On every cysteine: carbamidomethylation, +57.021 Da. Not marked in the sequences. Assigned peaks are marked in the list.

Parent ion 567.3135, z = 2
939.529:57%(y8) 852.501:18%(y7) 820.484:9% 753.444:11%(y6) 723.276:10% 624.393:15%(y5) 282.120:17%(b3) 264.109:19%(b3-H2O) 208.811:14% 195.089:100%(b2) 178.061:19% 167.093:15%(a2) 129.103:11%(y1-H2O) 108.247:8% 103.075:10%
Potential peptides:
1) GHSVEHALRK | very likely
Elemental formula: C48H80N18O14
Calculated monoisotopic mass: 1132.6101 Da
Mass error: +2.0 ppm
Matched intensity: 79%
Backbone bonds with an ion: 4 of 9
Organism: Homo sapiens
Residues whose order the peaks leave open: G1-H2, H6-K10

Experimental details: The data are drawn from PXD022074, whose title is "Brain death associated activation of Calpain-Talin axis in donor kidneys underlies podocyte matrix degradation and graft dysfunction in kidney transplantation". Organism of origin: Homo sapiens. The proteins had been digested by trypsin. The instrument in this experiment was Q Exactive HF.